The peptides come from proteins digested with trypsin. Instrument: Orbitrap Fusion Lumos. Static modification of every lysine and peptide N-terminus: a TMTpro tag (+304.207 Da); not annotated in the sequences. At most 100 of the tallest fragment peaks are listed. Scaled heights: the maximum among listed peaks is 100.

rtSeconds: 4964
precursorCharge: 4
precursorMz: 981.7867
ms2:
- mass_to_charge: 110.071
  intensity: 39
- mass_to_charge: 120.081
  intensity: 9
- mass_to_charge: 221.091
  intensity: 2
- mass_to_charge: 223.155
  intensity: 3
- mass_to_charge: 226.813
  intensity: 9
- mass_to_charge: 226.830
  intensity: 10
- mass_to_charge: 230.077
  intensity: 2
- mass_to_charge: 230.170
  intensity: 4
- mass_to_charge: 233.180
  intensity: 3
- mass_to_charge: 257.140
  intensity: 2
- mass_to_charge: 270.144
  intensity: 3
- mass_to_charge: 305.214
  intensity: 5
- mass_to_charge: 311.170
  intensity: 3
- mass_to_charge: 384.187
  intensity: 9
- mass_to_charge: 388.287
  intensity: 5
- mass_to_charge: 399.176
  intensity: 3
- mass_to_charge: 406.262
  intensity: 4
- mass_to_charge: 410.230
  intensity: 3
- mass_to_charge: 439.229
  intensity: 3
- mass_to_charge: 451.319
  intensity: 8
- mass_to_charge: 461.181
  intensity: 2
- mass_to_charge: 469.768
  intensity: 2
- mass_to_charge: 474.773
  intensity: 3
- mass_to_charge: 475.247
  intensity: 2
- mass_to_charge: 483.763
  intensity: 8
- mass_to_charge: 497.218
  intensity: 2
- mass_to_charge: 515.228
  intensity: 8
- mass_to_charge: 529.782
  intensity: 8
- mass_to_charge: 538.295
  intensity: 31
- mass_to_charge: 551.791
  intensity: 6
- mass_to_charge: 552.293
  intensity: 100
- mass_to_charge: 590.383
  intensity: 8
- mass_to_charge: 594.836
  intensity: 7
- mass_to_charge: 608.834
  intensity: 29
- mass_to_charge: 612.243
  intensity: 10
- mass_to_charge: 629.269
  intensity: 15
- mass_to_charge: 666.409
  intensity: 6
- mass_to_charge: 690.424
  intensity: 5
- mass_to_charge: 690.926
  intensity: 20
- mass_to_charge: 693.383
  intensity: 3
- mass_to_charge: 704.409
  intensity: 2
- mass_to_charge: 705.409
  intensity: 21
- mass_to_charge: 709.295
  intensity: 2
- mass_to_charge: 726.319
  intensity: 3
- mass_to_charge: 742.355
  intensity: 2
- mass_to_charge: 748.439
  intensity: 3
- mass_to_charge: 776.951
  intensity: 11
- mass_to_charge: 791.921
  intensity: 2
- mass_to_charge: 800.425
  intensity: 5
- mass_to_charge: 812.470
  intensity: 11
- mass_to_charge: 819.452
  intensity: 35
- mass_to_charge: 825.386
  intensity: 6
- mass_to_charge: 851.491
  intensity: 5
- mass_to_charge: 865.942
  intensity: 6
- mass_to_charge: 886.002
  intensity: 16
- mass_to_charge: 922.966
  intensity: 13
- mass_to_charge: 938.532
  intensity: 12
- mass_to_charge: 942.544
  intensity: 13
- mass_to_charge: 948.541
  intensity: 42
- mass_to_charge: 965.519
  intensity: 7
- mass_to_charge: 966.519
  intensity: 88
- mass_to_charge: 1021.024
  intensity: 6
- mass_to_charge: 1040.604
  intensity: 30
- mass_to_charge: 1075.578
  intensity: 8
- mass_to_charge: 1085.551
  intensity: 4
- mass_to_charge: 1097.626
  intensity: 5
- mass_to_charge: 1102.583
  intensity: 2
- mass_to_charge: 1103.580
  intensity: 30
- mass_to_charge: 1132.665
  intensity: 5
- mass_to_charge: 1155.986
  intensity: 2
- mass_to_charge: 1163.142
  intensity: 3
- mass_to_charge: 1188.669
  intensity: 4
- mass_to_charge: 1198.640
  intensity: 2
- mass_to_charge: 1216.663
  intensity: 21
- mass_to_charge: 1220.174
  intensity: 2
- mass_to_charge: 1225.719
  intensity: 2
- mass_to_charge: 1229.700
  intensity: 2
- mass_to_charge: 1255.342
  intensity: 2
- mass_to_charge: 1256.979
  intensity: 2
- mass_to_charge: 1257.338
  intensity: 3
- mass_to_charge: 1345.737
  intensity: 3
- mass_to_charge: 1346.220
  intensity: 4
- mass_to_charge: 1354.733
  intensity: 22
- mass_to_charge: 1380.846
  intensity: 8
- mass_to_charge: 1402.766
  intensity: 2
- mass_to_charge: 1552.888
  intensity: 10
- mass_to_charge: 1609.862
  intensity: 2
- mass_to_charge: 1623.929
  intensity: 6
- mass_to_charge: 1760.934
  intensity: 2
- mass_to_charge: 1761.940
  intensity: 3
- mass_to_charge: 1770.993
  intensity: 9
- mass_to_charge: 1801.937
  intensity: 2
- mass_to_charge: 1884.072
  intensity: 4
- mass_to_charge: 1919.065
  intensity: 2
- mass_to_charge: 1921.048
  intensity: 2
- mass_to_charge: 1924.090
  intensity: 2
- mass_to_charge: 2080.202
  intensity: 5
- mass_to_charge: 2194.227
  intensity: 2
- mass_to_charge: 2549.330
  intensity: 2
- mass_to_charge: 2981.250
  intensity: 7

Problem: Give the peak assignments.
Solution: 451.319 is y1 +K; 666.409 is y3 +NT; 851.491 is y5 +GQ; 948.541 is y6 +P; 474.773 is y6^2+; 1380.846 is y7 +K; 690.926 is y7^2+; 748.439 is y8^2+ +D; 1552.888 is y9 +G; 776.951 is y9^2+; 1623.929 is y10 +A; 812.470 is y10^2+; 1770.993 is y11 +F; 886.002 is y11^2+; 1884.072 is y12 +I; 942.544 is y12^2+; 2080.202 is y14 +PV; 1040.604 is y14^2+; 2194.227 is y15 +N; 1097.626 is y15^2+; 1163.142 is y16^2+ +M; 1220.174 is y17^2+ +N; 1354.733 is y20^2+ +PAT; 406.262 is b1 +T; 590.383 is b3 +LA; 705.409 is b4 +D; 819.452 is b5 +N; 966.519 is b6 +F; 1103.580 is b7 +H; 552.293 is b7^2+; 1216.663 is b8 +I; 608.834 is b8^2+; 800.425 is b12^2+; 865.942 is b13^2+ +M; 922.966 is b14^2+ +N; 1021.024 is b16^2+ +PV; 1345.737 is y20-H2O^2+; 1346.220 is y20-NH3^2+; 1402.766 is y21-NH3^2+; 1075.578 is a7; 1188.669 is a8; 230.077 is int. DN; 270.144 is int. PAT; 311.170 is int. NPV; 384.187 is int. PATN; 399.176 is int. NFH; 461.181 is int. TNMN; 515.228 is int. PATNM; 629.269 is int. PATNMN; 110.071 is Imm-H; 120.081 is Imm-F; 305.214 is cleaved tag

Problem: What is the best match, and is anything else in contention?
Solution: TLADNFHIPATNMNPVIFAGDKPGQNTK (99%)

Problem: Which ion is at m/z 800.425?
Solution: m/z 800.425 corresponds to b12^2+, i.e. the first 12 residues (TLADNFHIPATN), charge 2+.

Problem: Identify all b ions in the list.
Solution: b1, b3, b4, b5, b6, b7, b8, b12, b13, b14 and b16.

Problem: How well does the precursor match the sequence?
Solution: A theoretical m/z of 981.7869 puts the error at -0.2 ppm.

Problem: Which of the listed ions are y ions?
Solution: y1, y3, y5, y6, y7, y8, y9, y10, y11, y12, y14, y15, y16, y17 and y20.